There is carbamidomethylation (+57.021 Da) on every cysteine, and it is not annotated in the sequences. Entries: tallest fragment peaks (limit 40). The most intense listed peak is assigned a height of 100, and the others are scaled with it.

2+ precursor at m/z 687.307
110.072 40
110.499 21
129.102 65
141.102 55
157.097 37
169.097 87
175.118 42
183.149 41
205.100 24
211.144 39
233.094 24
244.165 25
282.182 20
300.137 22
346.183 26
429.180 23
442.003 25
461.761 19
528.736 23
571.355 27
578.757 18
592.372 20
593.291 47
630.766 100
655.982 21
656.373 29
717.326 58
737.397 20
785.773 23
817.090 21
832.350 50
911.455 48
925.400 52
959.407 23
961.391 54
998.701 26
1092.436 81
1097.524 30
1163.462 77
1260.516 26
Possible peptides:
* LPAMEDNQEGNR: 99%
Modifications: none; Elemental formula: C54H88N18O22S; Monoisotopic mass: 1372.6041 Da; Matched intensity: 53%; Bond coverage: 8 of 11; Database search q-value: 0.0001; Protein match: Cystathionine beta-synthase (CBS, A0A671XCX4); Order taken from the database: N7-E9, G10-N11
Identified fragments: 141.10 [PA-CO internal] | 169.10 [PA internal] | 175.12 [y1] | 183.15 [a2] | 211.14 [b2] | 282.18 [b3] | 300.14 [PAM internal] | 346.18 [y3] | 429.18 [PAME internal] | 630.77 [y11++] | 717.33 [y6] | 832.35 [y7] | 961.39 [y8] | 1092.44 [y9] | 1163.46 [y10] | 1260.52 [y11]

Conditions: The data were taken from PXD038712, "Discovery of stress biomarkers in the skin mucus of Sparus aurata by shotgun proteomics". The sample analysed here came from Sparus aurata. The proteins underwent trypsin digestion. Measured on Q Exactive.